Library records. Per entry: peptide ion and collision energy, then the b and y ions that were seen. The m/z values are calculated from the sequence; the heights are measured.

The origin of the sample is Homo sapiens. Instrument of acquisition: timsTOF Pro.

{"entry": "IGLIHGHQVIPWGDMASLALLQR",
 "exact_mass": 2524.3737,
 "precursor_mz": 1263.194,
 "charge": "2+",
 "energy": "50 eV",
 "data": [[534.34, 6382, "b5"], [728.42, 7236, "b7"], [856.48, 4255, "b8"], [1002.58, 10000, "y9"], [1068.63, 9150, "b10"]]}

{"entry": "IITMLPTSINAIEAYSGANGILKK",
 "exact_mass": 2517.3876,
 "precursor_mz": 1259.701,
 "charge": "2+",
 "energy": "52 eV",
 "data": [[227.18, 4194, "b2"], [275.21, 1290, "y2"], [328.22, 4902, "b3"], [459.26, 6260, "b4"], [501.38, 1484, "y4"], [558.40, 5420, "y5"], [572.35, 10000, "b5"], [669.40, 2064, "b6"], [672.44, 774, "y6"], [743.48, 2644, "y7"], [770.45, 2969, "b7"], [800.50, 3225, "y8"], [857.48, 1355, "b8"], [887.53, 839, "y9"], [1050.59, 2903, "y10"], [1084.61, 2710, "b10"], [1121.63, 645, "y11"], [1155.64, 1677, "b11"], [1250.67, 2000, "y12"], [1268.73, 2517, "b12"], [1363.76, 774, "y13"], [1397.77, 1871, "b13"]]}

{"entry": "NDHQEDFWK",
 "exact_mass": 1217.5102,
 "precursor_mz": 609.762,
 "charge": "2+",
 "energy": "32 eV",
 "data": [[333.19, 3982, "y2"], [367.14, 5576, "b3"], [480.26, 5220, "y3"], [495.19, 4690, "b4"], [595.29, 1947, "y4"], [624.24, 3628, "b5"], [724.33, 1947, "y5"], [739.26, 8496, "b6"], [852.39, 10000, "y6"], [886.33, 5132, "b7"], [989.45, 3628, "y7"], [1072.41, 1858, "b8"]]}

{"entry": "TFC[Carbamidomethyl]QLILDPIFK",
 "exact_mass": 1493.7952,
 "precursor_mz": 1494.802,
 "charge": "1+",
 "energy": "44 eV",
 "data": [[504.32, 10000, "y4"], [619.34, 1666, "y5"], [732.43, 8057, "y6"], [763.38, 5137, "b6"], [845.51, 8057, "y7"]]}

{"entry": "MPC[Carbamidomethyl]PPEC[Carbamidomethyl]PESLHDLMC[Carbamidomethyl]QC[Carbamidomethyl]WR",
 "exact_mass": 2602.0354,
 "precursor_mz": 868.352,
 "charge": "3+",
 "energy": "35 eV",
 "data": [[361.20, 4221, "y2"], [389.13, 10000, "b3"], [486.18, 4221, "b4"], [521.23, 3110, "y3"], [649.29, 2556, "y4"], [653.27, 4443, "y9++"], [709.81, 2444, "y10++"], [712.28, 1333, "b6"], [718.29, 3000, "b12++"], [753.33, 7334, "y11++"], [775.81, 1111, "b13++"], [809.32, 1333, "y5"], [832.35, 5557, "b14++"], [897.87, 4888, "b15++"], [940.36, 5669, "y6"], [946.39, 2444, "y14++"], [1010.91, 3445, "y15++"], [1041.91, 6665, "b17++"], [1053.44, 7446, "y7"], [1059.44, 5557, "y16++"], [1107.96, 7222, "y17++"], [1168.47, 1444, "y8"], [1187.98, 5669, "y18++"], [1298.52, 2222, "b11"], [1305.53, 2444, "y9"]]}

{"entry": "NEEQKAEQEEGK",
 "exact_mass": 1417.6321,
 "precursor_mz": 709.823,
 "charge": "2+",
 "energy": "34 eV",
 "data": [[204.13, 3628, "y2"], [244.09, 4114, "b2"], [333.18, 4919, "y3"], [373.14, 4597, "b3"], [462.22, 2822, "y4"], [501.19, 6694, "b4"], [590.28, 3306, "y5"], [629.29, 2419, "b5"], [700.33, 3628, "b6"], [719.32, 3064, "y6"], [790.36, 10000, "y7"], [829.37, 2661, "b7"], [918.45, 9033, "y8"], [957.43, 3225, "b8"], [1046.51, 3064, "y9"], [1086.47, 2017, "b9"], [1175.55, 2500, "y10"], [1215.51, 4194, "b10"], [1272.53, 887, "b11"]]}

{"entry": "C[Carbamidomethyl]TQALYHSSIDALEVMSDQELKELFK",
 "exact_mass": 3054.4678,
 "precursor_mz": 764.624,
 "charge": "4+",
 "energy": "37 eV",
 "data": [[262.09, 10000, "b2"], [294.18, 6313, "y2"], [390.14, 7632, "b3"], [407.27, 5659, "y3"], [461.18, 6709, "b4"], [536.31, 8159, "y4"], [618.83, 6055, "y10++"], [638.78, 3420, "b11++"], [664.40, 5396, "y5"], [674.30, 4473, "b12++"], [684.35, 5000, "y11++"], [730.85, 6709, "b13++"], [733.88, 1448, "y12++"], [737.33, 7500, "b6"], [777.49, 6709, "y6"], [798.40, 1448, "y13++"], [874.39, 3027, "b7"], [890.46, 1448, "y15++"], [906.53, 5659, "y7"], [961.42, 6973, "b8"], [1048.04, 3027, "y18++"], [1048.45, 5923, "b9"], [1091.55, 2896, "y19++"], [1160.08, 8159, "y20++"], [1236.65, 6187, "y10"], [1347.60, 3552, "b12"]]}

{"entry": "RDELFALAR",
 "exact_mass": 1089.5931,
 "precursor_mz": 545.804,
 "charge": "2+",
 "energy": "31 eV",
 "data": [[246.16, 9165, "y2"], [401.18, 3667, "b3"], [577.35, 8169, "y5"], [661.33, 3833, "b5"], [690.43, 1833, "y6"], [732.37, 3833, "b6"], [819.47, 6167, "y7"], [845.45, 1833, "b7"], [916.49, 5669, "b8"], [934.50, 10000, "y8"]]}